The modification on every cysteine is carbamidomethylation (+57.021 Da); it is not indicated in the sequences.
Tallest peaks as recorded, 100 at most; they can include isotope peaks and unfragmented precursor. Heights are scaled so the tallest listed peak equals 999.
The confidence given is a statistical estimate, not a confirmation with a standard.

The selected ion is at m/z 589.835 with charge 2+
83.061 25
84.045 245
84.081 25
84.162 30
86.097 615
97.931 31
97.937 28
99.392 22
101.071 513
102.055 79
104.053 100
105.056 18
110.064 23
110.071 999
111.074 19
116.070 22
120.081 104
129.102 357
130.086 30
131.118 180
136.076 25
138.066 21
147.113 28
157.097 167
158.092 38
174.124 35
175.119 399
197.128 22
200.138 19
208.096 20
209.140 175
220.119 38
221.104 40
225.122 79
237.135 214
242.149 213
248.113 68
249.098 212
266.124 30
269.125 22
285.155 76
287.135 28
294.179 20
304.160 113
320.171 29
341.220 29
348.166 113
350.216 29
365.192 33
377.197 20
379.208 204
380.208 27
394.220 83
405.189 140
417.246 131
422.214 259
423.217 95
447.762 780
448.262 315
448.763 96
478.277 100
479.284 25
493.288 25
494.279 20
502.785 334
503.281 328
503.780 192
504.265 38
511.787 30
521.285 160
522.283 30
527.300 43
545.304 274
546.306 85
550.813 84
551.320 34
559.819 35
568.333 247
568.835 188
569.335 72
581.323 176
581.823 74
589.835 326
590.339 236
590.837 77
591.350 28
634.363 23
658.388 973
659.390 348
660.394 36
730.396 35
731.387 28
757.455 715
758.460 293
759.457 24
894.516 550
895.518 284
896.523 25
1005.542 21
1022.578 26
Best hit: [Carbamyl]-LQHVLQLER
Estimated confidence: 90%
Could also be: none in contention
Theoretical neutral mass: 1177.6568 Da
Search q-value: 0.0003
Species: Nematostella vectensis
Precursor neutral mass: 1177.655 Da
Matched peaks: imm E-18 = 84.045; imm L/I = 86.097; imm Q = 101.071; imm E = 102.055; imm H = 110.071; imm H 13C = 111.074; a1 = 129.102; b1 = 157.097; y1-17 = 158.092; y1 = 175.119; internal HV-28 = 209.140; internal HV = 237.135; internal LQ = 242.149; internal QH = 266.124; b2 = 285.155; y2-17 = 287.135; y2 = 304.160; internal VLQ = 341.220; internal HVL = 350.216; internal QHV = 365.192; a3 = 394.220; b3-17 = 405.189; y3 = 417.246; b3 = 422.214; b3 13C = 423.217; y7^2 = 447.762; y7^2 13C = 448.262; y7^2 13C2 = 448.763; internal QHVL = 478.277; internal QHVL 13C = 479.284; a4 = 493.288; b8^2 = 502.785; y8^2 = 511.787; b4 = 521.285; y4 = 545.304; y4 13C = 546.306; prec-17^2 = 581.323; prec-17^2 13C = 581.823; prec^2 = 589.835; prec^2 13C = 590.339; prec^2 13C2 = 590.837; b5 = 634.363; y5 = 658.388; y5 13C = 659.390; y5 13C2 = 660.394; y6 = 757.455; y6 13C = 758.460; y6 13C2 = 759.457; y7 = 894.516; y7 13C = 895.518; y7 13C2 = 896.523; y8-17 = 1005.542; y8 = 1022.578

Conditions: Species of origin: Nematostella vectensis. The digesting enzyme was trypsin. The instrument in this experiment was Q Exactive; ions were fragmented by HCD.